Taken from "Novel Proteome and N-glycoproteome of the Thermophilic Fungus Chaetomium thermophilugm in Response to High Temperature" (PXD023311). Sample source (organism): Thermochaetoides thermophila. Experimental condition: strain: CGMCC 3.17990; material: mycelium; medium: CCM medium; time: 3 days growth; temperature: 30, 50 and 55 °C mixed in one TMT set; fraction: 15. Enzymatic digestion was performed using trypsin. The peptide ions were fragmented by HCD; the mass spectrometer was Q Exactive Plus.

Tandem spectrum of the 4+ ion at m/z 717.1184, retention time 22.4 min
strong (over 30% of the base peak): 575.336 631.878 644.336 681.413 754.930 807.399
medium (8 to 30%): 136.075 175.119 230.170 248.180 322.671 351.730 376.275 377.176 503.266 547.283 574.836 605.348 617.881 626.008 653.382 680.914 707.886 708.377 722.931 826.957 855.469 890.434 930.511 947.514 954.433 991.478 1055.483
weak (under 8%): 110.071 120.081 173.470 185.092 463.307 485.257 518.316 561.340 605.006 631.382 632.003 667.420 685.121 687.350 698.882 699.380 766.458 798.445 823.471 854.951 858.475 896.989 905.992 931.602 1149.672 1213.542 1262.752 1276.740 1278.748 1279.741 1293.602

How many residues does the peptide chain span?
Residue count: 22.

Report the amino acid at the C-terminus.
The residue is arginine (R).

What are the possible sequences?
1. [TMT6plex]-K[TMT6plex]DLYGNIVM[Oxidation]SGGTTM[Oxidation]YPGLSDR - 0.99

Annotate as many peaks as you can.
imm Y 136.075
y1 175.119
intact tag 230.170
y6²⁺ 322.671
b2²⁺ 351.730
y3 377.176
b5²⁺ 518.316
y5 547.283
b6²⁺ 575.336
b7²⁺ 631.878
y6 644.336
b8²⁺ 681.413
b9²⁺ 754.930
b10²⁺ 798.445
y7 807.399
b11²⁺ 826.957
b12²⁺ 855.469
y8-CH4SO 890.434
b13-H2O²⁺ 896.989
b13²⁺ 905.992
b14-H2O²⁺ 947.514
y8 954.433
y9-CH4SO 991.478
y9 1055.483
b6 1149.672
y11 1213.542
b7 1262.752
y13-CH4SO 1293.602

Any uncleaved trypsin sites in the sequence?
The missed-cleavage count is 1, with no cut after K1.